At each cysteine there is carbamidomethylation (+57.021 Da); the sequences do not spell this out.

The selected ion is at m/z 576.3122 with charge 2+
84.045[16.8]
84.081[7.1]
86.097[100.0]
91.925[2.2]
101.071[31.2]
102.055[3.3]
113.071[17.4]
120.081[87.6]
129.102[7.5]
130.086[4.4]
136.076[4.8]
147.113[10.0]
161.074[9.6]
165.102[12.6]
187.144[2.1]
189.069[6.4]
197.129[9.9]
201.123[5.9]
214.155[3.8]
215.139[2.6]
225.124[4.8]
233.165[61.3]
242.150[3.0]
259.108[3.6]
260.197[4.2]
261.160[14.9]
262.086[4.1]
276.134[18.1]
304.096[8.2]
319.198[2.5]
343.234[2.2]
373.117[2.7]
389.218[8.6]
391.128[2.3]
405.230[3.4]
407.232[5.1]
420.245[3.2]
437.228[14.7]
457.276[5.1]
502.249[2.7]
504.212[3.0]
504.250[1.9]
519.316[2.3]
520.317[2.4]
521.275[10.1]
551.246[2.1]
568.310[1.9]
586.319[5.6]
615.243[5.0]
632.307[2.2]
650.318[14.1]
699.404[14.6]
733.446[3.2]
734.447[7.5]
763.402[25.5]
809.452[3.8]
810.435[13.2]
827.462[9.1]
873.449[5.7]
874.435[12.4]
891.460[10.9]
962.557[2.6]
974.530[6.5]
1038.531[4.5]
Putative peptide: IFQLENM[+15.9949]LK (confidence 0.99)
Formula: C52H86N12O15S | Calculated mass: 1150.6056 Da | Error: +3.7 ppm | From protein: Transcription elongation factor GreA (greA, A3DJG6) | Protein positions: 65-73 | Organism: Acetivibrio thermocellus | Neutral mass: 1150.610 Da
Matched peaks: y1 = 147.113, y2 = 260.197, y3 = 407.232, y4 = 521.275, y5 = 650.318, y6 = 763.402, y7 = 891.460, y8 = 1038.531, b2 = 261.160, b3 = 389.218, y1-H2O = 129.102, y1-NH3 = 130.086, y3-CH4SO = 343.234, y4-CH4SO = 457.276, y4-NH3 = 504.250, y5-CH4SO = 586.319, y5-H2O = 632.307, y6-CH4SO = 699.404, y7-CH4SO = 827.462, y7-H2O = 873.449, y7-NH3 = 874.435, y7-H2O^2 = 437.228, y8-CH4SO = 974.530, a2 = 233.165, int. QL-CO = 214.155, int. QL = 242.150, int. NM[+15.9949] = 262.086, int. FQ = 276.134, int. ENM[+15.9949]-H2O = 373.117, int. ENM[+15.9949] = 391.128, int. LENM[+15.9949] = 504.212, imm. E-H2O = 84.045, imm. K-NH3 = 84.081, imm. L/I = 86.097, imm. Q = 101.071, imm. E = 102.055, imm. F = 120.081

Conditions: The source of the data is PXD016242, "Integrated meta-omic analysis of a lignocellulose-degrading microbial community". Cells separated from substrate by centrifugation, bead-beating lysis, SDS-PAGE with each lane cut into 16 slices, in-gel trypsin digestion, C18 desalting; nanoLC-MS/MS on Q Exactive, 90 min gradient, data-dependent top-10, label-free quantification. Sample details: organism: SEM1b microbial consortium (Ruminiclostridium thermocellum, Coprothermobacter proteolyticus, Methanothermobacter thermautotrophicus and others); material: cells from culture; medium: spruce cellulose medium; time: 13 h. The proteins had been digested by trypsin. The fragmentation method was HCD, and the measurements were made on Q Exactive.